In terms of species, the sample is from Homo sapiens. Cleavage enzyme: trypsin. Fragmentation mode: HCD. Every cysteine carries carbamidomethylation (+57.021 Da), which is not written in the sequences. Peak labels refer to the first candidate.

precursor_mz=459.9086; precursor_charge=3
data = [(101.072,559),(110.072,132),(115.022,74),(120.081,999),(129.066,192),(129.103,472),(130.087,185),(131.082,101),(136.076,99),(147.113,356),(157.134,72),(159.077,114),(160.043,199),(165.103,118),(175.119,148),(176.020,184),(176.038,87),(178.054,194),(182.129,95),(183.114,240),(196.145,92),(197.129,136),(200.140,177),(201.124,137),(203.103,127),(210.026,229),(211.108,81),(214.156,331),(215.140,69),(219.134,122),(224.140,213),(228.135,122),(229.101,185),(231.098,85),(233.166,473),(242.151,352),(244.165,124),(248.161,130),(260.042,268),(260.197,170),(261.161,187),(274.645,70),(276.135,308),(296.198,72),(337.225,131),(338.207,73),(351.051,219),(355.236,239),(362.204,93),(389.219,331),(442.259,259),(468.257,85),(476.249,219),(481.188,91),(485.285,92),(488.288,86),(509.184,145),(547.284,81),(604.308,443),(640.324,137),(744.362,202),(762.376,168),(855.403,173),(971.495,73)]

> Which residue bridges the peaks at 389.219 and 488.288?
Observed difference: 99.069. Matching residue: valine (V). Residue mass: 99.068.

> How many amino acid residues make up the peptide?
A total of 13 residues.

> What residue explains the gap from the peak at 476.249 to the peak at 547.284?
The match is alanine (A): gap 71.035, residue mass 71.037.

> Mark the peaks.
Q immonium	101.072
F immonium	120.081
y1-18	129.103
y1-17	130.087
y1	147.113
a2	233.166
y2	248.161
b2	261.161
y3	362.204
b3	389.219
y4	476.249
b4	488.288
y5	547.284
y6	604.308
y8-18	744.362
y8	762.376
y10-18	971.495

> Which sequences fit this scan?
LFQVQGTGANNTK, confident

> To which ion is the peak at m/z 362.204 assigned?
That peak, m/z 362.204, is y3: the last 3 residues (NTK), charge 1+.

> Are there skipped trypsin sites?
None were missed.

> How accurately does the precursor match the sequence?
The calculated m/z is 459.9089, so the error is -0.6 ppm.